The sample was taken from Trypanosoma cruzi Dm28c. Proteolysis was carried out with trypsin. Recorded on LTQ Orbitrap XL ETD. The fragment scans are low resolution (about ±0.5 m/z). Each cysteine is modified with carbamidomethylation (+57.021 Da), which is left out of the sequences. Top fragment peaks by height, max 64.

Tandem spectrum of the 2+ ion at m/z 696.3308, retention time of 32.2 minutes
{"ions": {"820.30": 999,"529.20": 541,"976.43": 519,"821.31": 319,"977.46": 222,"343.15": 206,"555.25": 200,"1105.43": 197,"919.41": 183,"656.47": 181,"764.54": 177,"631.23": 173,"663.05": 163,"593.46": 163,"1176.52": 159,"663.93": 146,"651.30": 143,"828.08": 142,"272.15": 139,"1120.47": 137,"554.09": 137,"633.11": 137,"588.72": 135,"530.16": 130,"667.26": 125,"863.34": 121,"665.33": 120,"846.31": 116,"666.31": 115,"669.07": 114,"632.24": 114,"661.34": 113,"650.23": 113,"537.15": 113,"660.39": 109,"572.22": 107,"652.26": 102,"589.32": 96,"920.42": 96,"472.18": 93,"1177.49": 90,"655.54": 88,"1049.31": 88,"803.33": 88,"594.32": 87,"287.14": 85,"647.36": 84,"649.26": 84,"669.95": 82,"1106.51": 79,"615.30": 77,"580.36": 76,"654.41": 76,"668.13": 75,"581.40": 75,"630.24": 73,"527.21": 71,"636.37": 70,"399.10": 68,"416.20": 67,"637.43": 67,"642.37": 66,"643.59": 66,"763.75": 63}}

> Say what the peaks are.
272.15 y2+, 343.15 y3+, 472.18 y4+, 529.20 y5+, 820.30 y7+, 919.41 y8+, 976.43 y9+, 1105.43 y10+, 1176.52 y11+, 588.72 y11++, 287.14 b3+, 416.20 b4+, 572.22 b6+, 863.34 b8+, 1049.31 b10+, 1120.47 b11+, 803.33 y7-NH3+, 399.10 b4-NH3+, 555.25 b6-NH3+, 846.31 b8-NH3+, 530.16 y5+ M+1, 821.31 y7+ M+1, 977.46 y9+ M+1, 1106.51 y10+ M+1, 1177.49 y11+ M+1

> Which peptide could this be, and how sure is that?
1) TNAEGVQYGEAPR - 99%